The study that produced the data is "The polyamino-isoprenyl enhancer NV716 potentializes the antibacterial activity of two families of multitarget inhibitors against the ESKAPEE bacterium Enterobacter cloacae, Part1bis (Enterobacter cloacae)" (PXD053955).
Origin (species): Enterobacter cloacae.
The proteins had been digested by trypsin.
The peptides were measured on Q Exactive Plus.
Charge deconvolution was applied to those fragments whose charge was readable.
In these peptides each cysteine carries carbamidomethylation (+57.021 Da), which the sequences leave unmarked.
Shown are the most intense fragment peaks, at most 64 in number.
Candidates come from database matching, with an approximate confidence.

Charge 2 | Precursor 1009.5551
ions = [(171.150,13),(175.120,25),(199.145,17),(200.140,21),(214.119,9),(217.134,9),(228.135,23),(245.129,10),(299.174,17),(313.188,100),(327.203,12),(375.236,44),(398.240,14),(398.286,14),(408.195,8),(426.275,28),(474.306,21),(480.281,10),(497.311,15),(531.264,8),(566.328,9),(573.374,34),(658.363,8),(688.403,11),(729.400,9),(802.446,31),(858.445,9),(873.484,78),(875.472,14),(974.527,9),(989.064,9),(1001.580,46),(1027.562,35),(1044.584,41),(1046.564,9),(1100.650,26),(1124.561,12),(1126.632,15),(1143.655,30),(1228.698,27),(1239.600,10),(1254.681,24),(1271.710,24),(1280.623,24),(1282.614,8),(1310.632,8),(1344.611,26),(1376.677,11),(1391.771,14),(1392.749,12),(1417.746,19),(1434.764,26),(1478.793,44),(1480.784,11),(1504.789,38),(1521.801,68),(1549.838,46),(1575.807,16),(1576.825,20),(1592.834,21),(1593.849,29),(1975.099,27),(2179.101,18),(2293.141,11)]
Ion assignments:
171.15: a2
175.12: y1
199.15: b2
200.14: internal NI-CO
214.12: internal VN
228.14: internal NI
299.17: internal NIA
313.19: b3
327.20: internal VNI
375.24: y3
398.24: internal VNIA
426.28: b4
474.31: y4
480.28: b5-NH3
497.31: b5
566.33: b6-H2O
573.37: y5
688.40: y6
729.40: b7-H2O
802.45: y7
858.45: b8-NH3
873.48: y8
875.47: b8
974.53: b9
1027.56: y9-NH3
1044.58: y9
1126.63: y10-NH3
1143.66: y10
1254.68: y11-NH3
1271.71: y11
1417.75: y12-NH3
1434.76: y12
1504.79: y13-NH3
1521.80: y13
1575.81: y14-NH3
1592.83: y14
1593.85: y14 isotope
Peptide: VVNIASYQVK[+43.0058]ANDVVSIR
Conf.: fairly confident, 90%
Molecular formula: C88H148N26O28
Theoretical neutral mass: 2017.0956 Da
Matched intensity: 67%
Cleavages seen: 15 of 17
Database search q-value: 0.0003
Neutral mass: 2017.096 Da